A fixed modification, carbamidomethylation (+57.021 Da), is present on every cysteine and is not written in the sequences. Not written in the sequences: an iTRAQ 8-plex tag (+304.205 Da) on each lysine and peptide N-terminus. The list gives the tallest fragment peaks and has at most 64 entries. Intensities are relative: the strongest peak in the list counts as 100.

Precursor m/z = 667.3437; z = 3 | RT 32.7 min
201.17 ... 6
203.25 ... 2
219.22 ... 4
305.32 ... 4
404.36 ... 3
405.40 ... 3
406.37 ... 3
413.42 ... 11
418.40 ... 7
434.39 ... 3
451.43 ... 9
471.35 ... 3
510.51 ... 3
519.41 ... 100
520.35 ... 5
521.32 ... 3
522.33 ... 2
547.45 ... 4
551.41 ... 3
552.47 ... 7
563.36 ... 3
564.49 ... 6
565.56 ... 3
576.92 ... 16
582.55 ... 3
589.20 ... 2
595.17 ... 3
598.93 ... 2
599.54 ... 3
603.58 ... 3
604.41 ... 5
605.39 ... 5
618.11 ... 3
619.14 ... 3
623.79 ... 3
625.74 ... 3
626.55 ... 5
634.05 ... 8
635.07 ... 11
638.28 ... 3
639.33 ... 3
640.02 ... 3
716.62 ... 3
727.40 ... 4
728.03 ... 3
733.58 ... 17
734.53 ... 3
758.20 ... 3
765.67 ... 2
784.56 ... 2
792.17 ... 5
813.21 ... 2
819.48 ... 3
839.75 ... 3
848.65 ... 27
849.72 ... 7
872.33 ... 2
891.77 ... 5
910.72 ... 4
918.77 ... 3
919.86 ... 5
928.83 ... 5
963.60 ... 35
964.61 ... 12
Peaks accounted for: y1 at 451.43, y2 at 582.55, y4++ at 413.42, y7++ at 576.92, y10++ at 727.40, b1 at 418.40, b2 at 547.45, b3 at 604.41, b4 at 733.58, b5 at 848.65, b6 at 963.60, y1-NH3 at 434.39, y2-H2O at 564.49, a2 or y6++ at 519.41, b4 13C at 734.53, b5 13C at 849.72, b6 13C at 964.61
Proposed peptide: LEGEDDPDRSMK
How sure: 99%
Molecular formula: C69[13C]14H138N22[15N]2O30S
Share of listed intensity explained: 61%
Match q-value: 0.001

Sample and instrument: Sample from Rattus rattus. Experimental condition: material: INS-1E insulinoma cells; strain: INS-1E. Proteins were proteolysed with trypsin. The spectra come from LTQ Orbitrap Velos, and fragmentation was by CID. The fragment scans are low resolution (about ±0.5 m/z).